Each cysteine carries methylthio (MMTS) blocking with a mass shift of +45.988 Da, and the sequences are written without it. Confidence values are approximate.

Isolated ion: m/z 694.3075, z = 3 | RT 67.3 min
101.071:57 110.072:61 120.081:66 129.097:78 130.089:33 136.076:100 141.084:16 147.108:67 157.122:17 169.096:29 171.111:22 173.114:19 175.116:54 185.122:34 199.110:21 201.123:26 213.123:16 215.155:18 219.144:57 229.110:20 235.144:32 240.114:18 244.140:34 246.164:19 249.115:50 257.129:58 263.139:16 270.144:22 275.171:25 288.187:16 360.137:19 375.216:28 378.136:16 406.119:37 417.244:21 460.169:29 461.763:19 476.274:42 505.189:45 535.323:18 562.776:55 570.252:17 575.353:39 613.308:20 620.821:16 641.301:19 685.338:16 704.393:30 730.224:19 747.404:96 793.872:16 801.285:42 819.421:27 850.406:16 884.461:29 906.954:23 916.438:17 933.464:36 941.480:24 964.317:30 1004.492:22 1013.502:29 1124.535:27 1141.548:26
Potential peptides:
1) CNEEHAAYLANDEVTTVR (99%)
Formula: C85H133N25O32S2; Mass error: +0.8 ppm; Protein's organism: Gallus gallus; Neutral mass: 2079.901 Da; Order not shown by the fragments: C1-A6, A7-Y8, T15-V17
What each peak is: Imm-H 110.072 | Imm-Y 136.076 | y1+ 175.116 | y4+ 476.274 | y5+ 575.353 | y6+ 704.393 | b6+ 730.224 | y7+ 819.421 | y8-NH3+ 916.438 | y8+ 933.464 | b8+ 964.317 | y9+ 1004.492
Probable second peptide in the scan: FVQEHPDFLGAK [z=2] - y3+ 275.171 | y5+ 535.323 | b5+ 641.301 | y7+ 747.404 | y8+ 884.461 | y9+ 1013.502

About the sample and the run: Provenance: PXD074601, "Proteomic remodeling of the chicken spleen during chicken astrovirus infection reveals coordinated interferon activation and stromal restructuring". Sampled organism(s): Gallus gallus. Sample conditions: strain: specific-pathogen-free White Leghorn; material: spleen; time: 4 days post-infection. The proteins had been digested by trypsin. Note that the instrument was Q Exactive.